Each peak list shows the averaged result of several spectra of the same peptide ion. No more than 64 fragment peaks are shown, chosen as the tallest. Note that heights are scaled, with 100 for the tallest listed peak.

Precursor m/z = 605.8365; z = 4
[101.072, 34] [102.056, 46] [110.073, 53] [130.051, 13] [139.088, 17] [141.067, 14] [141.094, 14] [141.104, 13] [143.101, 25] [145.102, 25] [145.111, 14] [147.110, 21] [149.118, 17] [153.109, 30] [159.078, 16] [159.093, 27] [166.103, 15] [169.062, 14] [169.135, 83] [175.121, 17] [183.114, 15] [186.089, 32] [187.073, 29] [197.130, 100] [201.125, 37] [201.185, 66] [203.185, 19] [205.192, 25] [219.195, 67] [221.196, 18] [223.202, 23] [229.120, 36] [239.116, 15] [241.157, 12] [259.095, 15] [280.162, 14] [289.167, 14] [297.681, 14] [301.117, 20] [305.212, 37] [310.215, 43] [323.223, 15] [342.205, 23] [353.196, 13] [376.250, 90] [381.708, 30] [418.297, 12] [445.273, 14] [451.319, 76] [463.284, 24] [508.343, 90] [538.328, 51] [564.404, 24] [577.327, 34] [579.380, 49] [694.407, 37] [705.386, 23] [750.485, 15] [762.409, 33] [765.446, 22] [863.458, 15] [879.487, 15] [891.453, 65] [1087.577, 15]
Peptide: (itraq8)-ASNQGEPVILDINADAGK(itraq8)
Certainty: 0.99
Other contenders: -
Calculated monoisotopic mass: 2419.3168 Da; Share of listed intensity explained: 44%; Taxon: Escherichia coli; Order not fixed by the main ion series: P7-V8, I9-I12
Peaks accounted for:
imm Q 101.07
imm E 102.06
internal-NAD 301.12
intact tag 305.21
internal-PVI 310.22
internal-ILD 342.21
b1 376.25
b2-H2O 445.27
y1 451.32
b2 463.28
y2 508.34
internal-PVILD 538.33
b3 577.33
y3 579.38
y4 694.41
b4 705.39
b5 762.41
y5 765.45
a6 863.46
y6 879.49
b6 891.45
b8 1087.58

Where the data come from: The sample material stems from Escherichia coli. The fragmentation method was HCD.